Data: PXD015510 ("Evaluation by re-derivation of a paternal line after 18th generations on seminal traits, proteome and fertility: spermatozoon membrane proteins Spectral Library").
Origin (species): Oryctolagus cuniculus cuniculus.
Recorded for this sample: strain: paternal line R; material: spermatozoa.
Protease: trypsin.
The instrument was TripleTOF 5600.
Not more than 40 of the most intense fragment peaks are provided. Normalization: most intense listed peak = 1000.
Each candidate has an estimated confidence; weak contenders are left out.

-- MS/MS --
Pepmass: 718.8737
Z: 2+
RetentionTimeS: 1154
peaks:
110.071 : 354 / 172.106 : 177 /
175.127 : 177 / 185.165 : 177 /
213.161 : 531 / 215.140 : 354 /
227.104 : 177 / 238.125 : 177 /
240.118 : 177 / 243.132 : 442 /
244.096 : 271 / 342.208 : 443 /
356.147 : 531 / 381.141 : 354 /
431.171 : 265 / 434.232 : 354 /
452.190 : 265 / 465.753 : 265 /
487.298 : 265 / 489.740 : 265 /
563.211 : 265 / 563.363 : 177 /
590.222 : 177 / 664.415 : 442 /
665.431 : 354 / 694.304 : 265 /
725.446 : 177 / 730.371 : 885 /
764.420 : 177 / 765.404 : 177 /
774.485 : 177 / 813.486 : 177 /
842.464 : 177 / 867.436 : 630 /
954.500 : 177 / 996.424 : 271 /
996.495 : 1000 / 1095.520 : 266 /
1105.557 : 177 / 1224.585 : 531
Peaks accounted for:
487.298: y4
730.371: y6 +NE
867.436: y7 +H
434.232: y7^2
996.495: y8 +E
1224.585: y10 +EV
213.161: b2 +VL
342.208: b3 +E
489.740: y8-H2O^2
185.165: a2
452.190: internal-HNEA
110.071: imm(H)
Possible peptides:
#1 VLEVEHNEAIQR (0.95)
Modified residues: none
Error: -6.3 ppm
Explained intensity: 45%
Precursor neutral mass: 1435.733 Da
Order taken from the database: V1-L2, N7-E8, A9-R12